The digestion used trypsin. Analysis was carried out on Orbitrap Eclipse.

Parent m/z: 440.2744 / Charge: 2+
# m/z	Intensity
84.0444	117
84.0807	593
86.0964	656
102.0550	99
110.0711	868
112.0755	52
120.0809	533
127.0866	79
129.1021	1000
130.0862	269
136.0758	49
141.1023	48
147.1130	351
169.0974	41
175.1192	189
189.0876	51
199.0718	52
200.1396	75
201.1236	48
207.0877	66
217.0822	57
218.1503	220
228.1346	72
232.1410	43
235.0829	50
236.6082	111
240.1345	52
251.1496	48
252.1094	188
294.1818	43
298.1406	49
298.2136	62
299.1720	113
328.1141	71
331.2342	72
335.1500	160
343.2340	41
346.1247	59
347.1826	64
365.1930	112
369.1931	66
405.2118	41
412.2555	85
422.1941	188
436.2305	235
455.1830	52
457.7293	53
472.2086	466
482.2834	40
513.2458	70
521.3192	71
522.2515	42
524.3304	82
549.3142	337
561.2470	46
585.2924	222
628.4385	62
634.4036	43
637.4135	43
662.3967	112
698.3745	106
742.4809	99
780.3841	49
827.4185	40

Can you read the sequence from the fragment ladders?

Precursor record: m/z 440.2744 | charge 2+ | neutral mass 878.534 Da.

The y series is read from the C-terminus and starts from water plus a proton (19.018):
y1 147.1130: +128.0952 = K
y2 218.1503: +71.0373 = A
y3 331.2342: +113.0839 = L/I
y? 628.4385: +297.2043 = an unresolved gap
y? 742.4809: +114.0424 = N
Gap from the last y ion to MH+: 137.06 = H

b series | from N-terminus | start H+ (1.007):
b2 252.1094: +251.1021 = maybe H + N; order not shown
b3 365.1930: +113.0836 = L/I
b4 436.2305: +71.0375 = A
b5 549.3142: +113.0837 = L/I
b6 662.3967: +113.0825 = L/I
Last b -> MH+ - H2O (whole peptide): 199.13 = maybe A + K; order not shown

The matching peptide is HNLALLAK; 878.534 Da is its calculated mass. Telling L from I takes more than these masses.

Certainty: firm
Fragment ions:
- Imm-K-NH3, 84.0807
- Imm-L/I, 86.0964
- Imm-H, 110.0711
- y(1)-H2O, 129.1021
- y(1)-NH3, 130.0862
- y(1), 147.1130
- y(2)-H2O, 200.1396
- y(2)-NH3, 201.1236
- y(2), 218.1503
- b(2)-NH3, 235.0829
- b(2), 252.1094
- int(LAL), 298.2136
- int(NLA), 299.1720
- y(3), 331.2342
- b(3)-H2O, 347.1826
- b(3), 365.1930
- int(NLAL), 412.2555
- b(4), 436.2305
- a(5), 521.3192
- b(5), 549.3142
- y(6), 628.4385
- a(6), 634.4036
- b(6), 662.3967
- y(7), 742.4809
Another precursor seems to contribute: FKESELIHC[Carbamidomethyl]R/3 at m/z 440.22, with y(1) 175.1192, y(2) 335.1500, b(3) 405.2118, y(3) 472.2086, y(4) 585.2924, y(5) 698.3745, y(6) 827.4185